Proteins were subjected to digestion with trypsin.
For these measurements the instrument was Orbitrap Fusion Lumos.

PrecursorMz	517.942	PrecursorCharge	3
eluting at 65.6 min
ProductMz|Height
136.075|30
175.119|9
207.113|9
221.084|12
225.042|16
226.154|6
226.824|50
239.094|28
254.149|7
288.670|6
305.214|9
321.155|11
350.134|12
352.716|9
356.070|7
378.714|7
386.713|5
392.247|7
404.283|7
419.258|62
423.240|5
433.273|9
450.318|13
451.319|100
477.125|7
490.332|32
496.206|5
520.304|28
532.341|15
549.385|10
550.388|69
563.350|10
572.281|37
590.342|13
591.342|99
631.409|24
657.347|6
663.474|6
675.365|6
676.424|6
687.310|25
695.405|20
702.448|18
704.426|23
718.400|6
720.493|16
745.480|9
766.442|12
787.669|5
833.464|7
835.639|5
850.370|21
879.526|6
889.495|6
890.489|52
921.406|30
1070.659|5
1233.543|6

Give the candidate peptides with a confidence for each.
(+304.21)-NVLAYDAYYR
How sure: probable, 95%

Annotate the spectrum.
b1 419.258 | y4 572.281 | a2 490.332 | y7 921.406 | immonium Y 136.075 | y5 687.310 | b3 631.409 | y6 850.370 | b4 702.448 | int. AYD 350.134 | y2-NH3 321.155 | y1 175.119 | intact tag 305.214
Likely interfering peptide: (+304.21)-SQAIEGLVK(+304.21) [z=3] - y1 451.319 | b2 520.304 | y2 550.388 | b3 591.342 | y3 663.474 | b4 704.426 | y4 720.493 | b5 833.464 | b6 890.489